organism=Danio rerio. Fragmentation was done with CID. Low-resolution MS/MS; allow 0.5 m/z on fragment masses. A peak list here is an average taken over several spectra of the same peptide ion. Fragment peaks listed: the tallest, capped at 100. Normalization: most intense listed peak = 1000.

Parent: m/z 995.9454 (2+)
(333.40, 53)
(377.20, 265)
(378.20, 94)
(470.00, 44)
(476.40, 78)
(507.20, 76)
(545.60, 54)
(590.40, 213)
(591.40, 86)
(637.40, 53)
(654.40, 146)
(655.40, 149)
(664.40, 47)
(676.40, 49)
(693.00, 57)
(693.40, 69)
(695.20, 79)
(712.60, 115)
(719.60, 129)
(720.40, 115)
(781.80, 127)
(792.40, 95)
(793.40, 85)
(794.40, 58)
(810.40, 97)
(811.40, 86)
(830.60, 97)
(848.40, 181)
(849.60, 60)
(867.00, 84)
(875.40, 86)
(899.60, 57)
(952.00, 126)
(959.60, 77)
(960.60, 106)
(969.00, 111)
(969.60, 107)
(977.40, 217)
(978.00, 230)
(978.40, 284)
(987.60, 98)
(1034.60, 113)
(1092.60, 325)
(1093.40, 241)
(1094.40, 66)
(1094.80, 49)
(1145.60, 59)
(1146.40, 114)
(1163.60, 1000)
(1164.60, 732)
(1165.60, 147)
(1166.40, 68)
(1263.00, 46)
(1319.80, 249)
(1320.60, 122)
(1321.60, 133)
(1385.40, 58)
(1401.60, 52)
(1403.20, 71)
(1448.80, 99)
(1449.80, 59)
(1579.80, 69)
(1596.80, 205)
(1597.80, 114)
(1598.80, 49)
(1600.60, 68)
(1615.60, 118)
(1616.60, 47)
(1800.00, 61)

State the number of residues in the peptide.
18 residues long.

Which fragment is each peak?
377.20: y3 +TTR
476.40: y4 +V
590.40: y5 +N
719.60: y6 +E
848.40: y7 +E
977.40: y8 +E
1092.60: y9 +D
1163.60: y10 +A
1319.80: y12 +GV
1448.80: y13 +E
781.80: y14^2 +N
899.60: b9
1401.60: b13
830.60: y7-H2O
959.60: y8-H2O
960.60: y8-NH3
1145.60: y10-H2O
654.40: b6-H2O
655.40: b6-NH3
810.40: b8-H2O
1596.80: b15-H2O
1800.00: b17-NH3
378.20: y3 isotope
591.40: y5 isotope
849.60: y7 isotope
1093.40: y9 isotope
1164.60: y10 isotope
1449.80: y13 isotope

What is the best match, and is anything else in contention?
ELGENEGVADEEENVTTR
Probability: 99%
Competing matches: -

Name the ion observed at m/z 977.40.
You are looking at y8 at m/z 977.40, which corresponds to the last 8 residues (EEENVTTR), charge 1+.

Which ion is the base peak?
Peak m/z 1163.60 -> y10: the last 10 residues (ADEEENVTTR), charge 1+.

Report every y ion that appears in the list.
y3, y4, y5, y6, y7, y8, y9, y10, y12, y13 and y14.

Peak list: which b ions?
b9 and b13.